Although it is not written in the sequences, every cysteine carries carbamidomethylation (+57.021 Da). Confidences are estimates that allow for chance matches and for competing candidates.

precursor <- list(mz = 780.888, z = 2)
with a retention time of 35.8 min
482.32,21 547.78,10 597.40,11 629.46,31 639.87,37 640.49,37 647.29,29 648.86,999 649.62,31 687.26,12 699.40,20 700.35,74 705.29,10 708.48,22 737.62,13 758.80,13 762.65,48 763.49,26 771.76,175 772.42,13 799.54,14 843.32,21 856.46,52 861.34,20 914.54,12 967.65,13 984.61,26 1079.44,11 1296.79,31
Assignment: YTPSQQGVAFNSGAK(+6.02)
Confidence: near certain, 99%
Other candidates: none close
PTMs: a heavy SILAC label on K15; Molecular formula: C62[13C]6H103N19O23; Matched intensity: 81%; Bonds covered: 6 of 14; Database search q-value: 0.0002; Protein match: SNW domain-containing protein 1 (Snw1, Q9CSN1); Species: Mus musculus
Assignments: y5 = 482.32, y6 = 629.46, y13-H2O 2+ = 639.87, y13 2+ = 648.86, y7 = 700.35, precursor-H2O 2+ = 771.76, y9 = 856.46, b8 = 861.34, b9-H2O = 914.54, y10 = 984.61, y13 = 1296.79

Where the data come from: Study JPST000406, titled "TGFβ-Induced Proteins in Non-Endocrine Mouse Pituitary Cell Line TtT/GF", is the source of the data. The sample originates from Mus musculus. Experimental condition: strain: TtT/GF; material: cultured cells; silac mix: vehicle (light) and TGFβ (heavy); fraction: fraction 21. Cleavage enzyme: trypsin. The measurements were made on LTQ Orbitrap. Fragment m/z values are accurate only to about 0.5.